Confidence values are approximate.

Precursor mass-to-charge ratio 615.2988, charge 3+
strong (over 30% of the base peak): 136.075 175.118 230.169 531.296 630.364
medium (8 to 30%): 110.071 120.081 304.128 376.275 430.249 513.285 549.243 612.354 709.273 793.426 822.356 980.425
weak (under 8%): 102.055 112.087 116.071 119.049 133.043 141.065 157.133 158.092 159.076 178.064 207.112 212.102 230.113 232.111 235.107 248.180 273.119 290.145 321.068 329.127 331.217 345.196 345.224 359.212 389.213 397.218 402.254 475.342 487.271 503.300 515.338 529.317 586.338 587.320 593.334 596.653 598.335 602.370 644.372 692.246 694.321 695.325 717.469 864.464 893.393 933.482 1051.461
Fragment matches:
mz,ion
175.118,y1
290.145,y2
389.213,y3
549.243,y4
709.273,y5
822.356,y6
893.393,y7
980.425,y8
1051.461,y9
359.212,b1
430.249,b2
531.296,b3
630.364,b4
793.426,b5
864.464,b6
158.092,y1-NH3
273.119,y2-NH3
692.246,y5-NH3
513.285,b3-H2O
612.354,b4-H2O
933.482,b7-H2O
331.217,a1
402.254,a2
503.300,a3
602.370,a4
141.065,int. AS-H2O
159.076,int. AS
207.112,int. YA-CO
212.102,int. ASA-H2O
230.113,int. ASA
235.107,int. YA
321.068,int. C[Carbamidomethyl]C[Carbamidomethyl]
102.055,imm E
112.087,imm R-NH3
133.043,imm C(cam)
136.075,imm Y
230.169,intact tag
ID: [TMT6plex]-EATVYASALC[Carbamidomethyl]C[Carbamidomethyl]VDR [very high]
Modified residues: a TMT 6/10/11-plex tag on the N-terminus, carbamidomethylation on C10 and carbamidomethylation on C11 | Elemental formula: C74[13C]4H127N20[15N]O26S2 | Calculated mass: 1842.8807 Da | Error: -3.3 ppm | Bonds covered: 13 of 13 | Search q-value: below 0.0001 | Source protein: 2'-5'-oligoadenylate synthase 3 (Oas3, Q8VI93) | Protein positions: 1111-1124 | Protein's organism: Mus musculus

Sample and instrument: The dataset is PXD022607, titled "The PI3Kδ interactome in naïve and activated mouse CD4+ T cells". Taxonomy: Mus musculus. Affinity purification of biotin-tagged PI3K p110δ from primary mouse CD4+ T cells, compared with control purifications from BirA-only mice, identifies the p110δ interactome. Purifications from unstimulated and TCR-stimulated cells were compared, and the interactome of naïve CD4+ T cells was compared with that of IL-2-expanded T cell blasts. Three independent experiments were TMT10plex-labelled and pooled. Recorded for this sample: material: CD4+ T cell blasts; extract: streptavidin affinity purification; mixed: p110δ-AviTag vs control pull-down, unstimulated vs TCR-stimulated. Protease used: trypsin. Instrument: Q Exactive Plus, HCD.